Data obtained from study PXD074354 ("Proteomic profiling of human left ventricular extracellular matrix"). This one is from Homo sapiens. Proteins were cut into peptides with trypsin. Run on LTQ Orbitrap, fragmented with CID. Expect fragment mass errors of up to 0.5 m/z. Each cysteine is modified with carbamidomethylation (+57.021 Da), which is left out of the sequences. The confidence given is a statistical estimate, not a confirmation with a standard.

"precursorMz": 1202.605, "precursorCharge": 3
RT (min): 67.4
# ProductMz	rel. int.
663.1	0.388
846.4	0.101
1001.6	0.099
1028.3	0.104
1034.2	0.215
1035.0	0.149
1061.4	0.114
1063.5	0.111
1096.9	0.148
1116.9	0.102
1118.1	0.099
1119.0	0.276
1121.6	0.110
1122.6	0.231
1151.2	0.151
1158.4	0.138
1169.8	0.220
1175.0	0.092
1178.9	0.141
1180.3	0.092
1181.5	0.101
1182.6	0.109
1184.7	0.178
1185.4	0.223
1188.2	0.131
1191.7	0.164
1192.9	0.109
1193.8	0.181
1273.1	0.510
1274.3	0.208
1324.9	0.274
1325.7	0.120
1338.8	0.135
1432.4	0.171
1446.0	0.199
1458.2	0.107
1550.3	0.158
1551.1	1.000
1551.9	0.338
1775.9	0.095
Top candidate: YGVGEPLESEPVLAVNPYGPPDPPKN(deam)PEVTTITK (confidence 0.45)
Neutral mass: 3604.793 Da
Interpreted peaks: y29++ 1551.1 | y24++ 1273.1 | y21++ 1119.0 | y27++ 1446.0 | b11 1158.4 | b10 1061.4 | y16++ 846.4 | y22++ 1175.0